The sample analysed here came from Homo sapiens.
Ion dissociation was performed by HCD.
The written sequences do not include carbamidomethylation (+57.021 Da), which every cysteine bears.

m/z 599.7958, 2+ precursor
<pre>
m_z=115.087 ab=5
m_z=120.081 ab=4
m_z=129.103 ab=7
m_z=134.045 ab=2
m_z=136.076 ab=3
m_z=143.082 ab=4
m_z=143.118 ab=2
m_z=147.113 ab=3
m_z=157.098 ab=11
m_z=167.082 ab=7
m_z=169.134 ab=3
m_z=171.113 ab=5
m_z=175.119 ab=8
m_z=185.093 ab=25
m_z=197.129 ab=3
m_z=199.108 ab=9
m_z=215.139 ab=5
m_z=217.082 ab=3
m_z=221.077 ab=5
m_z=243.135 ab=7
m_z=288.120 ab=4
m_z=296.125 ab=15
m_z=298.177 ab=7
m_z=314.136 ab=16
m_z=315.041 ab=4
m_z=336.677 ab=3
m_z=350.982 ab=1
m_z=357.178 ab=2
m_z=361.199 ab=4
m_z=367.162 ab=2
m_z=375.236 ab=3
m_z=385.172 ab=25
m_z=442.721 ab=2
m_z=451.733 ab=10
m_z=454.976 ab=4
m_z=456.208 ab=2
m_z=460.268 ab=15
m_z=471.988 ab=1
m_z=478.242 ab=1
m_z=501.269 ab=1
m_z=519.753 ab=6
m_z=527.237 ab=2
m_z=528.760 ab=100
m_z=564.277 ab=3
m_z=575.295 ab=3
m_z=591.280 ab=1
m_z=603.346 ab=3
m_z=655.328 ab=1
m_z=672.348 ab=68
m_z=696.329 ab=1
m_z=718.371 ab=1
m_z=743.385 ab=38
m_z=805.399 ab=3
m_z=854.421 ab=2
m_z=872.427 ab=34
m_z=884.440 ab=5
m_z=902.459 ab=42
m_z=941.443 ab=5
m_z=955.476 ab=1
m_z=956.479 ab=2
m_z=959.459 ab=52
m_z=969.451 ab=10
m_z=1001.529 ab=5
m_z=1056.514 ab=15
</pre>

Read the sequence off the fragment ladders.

The neutral mass calculated from the precursor m/z 599.7958 and charge 2+ is 1197.577 Da.

y series, read from the C-terminus, beginning at water plus a proton (19.018):
y1 175.119: +156.101 = R
y2 361.199: +186.080 = W
y3 460.268: +99.069 = V
y4 575.295: +115.027 = D
y5 672.348: +97.053 = P
y6 743.385: +71.037 = A
y7 872.427: +129.042 = E
y8 959.459: +87.032 = S
y9 1056.514: +97.055 = P
End of the y ladder to MH+: 142.07 = tentatively A + A

Take a proton (1.007) as the start and read the b series from the N-terminus:
b2 143.082: +142.075 = tentatively A + A
b ion 456.208: +313.126 = a stretch of undetermined residues

Putting the steps together: <142.075>PSEAPDVWR. This is not a full sequence.

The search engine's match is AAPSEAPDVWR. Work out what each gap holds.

142.075 Da is AA, whose residues add up to 142.074.
The peptide's calculated mass is 1197.578 Da.

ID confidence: secure
Fragment annotation:
  528.760 y9^2+
  672.348 y5
  959.459 y8
  743.385 y6
  872.427 y7
  385.172 internal-APSE
  185.093 internal-PS
  314.136 internal-PSE
  1056.514 y9
  296.125 internal-PSE-H2O
  460.268 y3
  157.098 internal-PS-CO
  175.119 y1
  167.082 internal-PS-H2O
  519.753 y9-H2O^2+
  115.087 a2
  941.443 y8-H2O
  143.082 b2
  288.120 internal-SEA
  361.199 y2
  217.082 internal-SE
  575.295 y4
  336.677 y5^2+
  564.277 y10^2+
  456.208 b5
  854.421 y7-H2O
  591.280 precursor-NH3^2+
  655.328 y5-NH3